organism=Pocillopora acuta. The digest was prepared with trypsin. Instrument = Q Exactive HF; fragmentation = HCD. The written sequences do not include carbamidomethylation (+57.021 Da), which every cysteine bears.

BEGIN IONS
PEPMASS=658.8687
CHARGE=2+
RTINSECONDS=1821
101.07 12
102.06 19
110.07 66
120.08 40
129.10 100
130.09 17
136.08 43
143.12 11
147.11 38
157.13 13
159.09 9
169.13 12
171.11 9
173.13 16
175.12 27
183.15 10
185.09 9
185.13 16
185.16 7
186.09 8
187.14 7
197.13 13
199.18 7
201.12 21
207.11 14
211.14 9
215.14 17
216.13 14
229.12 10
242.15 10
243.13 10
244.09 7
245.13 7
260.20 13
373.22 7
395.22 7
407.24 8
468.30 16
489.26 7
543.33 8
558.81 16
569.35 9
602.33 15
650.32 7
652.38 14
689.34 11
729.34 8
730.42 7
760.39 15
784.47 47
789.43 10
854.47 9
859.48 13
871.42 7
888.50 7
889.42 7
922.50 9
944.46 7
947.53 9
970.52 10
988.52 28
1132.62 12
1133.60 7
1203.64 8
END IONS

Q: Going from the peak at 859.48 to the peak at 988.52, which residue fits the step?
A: For a gap of 129.04, the match is glutamate (E), with residue mass 129.04.

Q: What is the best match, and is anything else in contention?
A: ISKEEIEDIIK (prob. 0.99)

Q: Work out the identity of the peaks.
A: 147.11 = y1, 260.20 = y2, 859.48 = y7, 988.52 = y8, 558.81 = y9(2+), 1203.64 = y10, 602.33 = y10(2+), 201.12 = b2, 944.46 = b8, 129.10 = y1-18, 130.09 = y1-17, 173.13 = a2, 102.06 = imm. E

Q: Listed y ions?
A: y1, y2, y7, y8, y9 and y10.

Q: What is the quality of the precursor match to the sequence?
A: Theoretical m/z 658.8690; mass error -0.5 ppm.

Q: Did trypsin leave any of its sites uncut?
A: The count is 1, after K3.